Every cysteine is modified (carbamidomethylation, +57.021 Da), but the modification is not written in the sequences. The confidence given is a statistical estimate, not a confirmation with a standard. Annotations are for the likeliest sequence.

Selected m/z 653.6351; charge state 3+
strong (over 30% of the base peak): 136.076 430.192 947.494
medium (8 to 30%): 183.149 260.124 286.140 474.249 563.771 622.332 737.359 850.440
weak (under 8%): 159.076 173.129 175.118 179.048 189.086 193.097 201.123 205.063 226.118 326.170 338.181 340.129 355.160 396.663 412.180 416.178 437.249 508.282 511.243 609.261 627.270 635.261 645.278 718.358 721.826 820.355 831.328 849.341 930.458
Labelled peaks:
136.076 imm. Y
159.076 b2
175.118 y1
205.063 internal M[Oxidation]G
260.124 a3
326.170 internal PLD
338.181 y2
416.178 b4
437.249 y3
474.249 y8^2
508.282 y4
622.332 y5
627.270 b6-H2O
645.278 b6
721.826 y12^2
737.359 y6
831.328 b8-H2O
849.341 b8
850.440 y7
930.458 y8-NH3
947.494 y8
Suggested sequence: TGEQTQM[Oxidation]GYPLDNAVYR
Certainty: 99%
Mods: oxidation on M7
Chemical formula: C83H127N23O30S
Theoretical neutral mass: 1957.8840 Da
Share of listed intensity explained: 66%
Cleavages seen: 13 of 16
Source protein: Peptidase C45 hydrolase domain-containing protein (DDB_G0286197, Q54M57)
Order taken from the database: T1-G2, E3-Q4, M7-G8

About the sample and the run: This one is from Dictyostelium discoideum. Sample details: material: culture supernatant (secretome); treatment: starvation; time: 6 h; medium: phosphate buffer-sorbitol with 100 µM CaCl2. Protease for the digest: trypsin. Acquired on Q Exactive.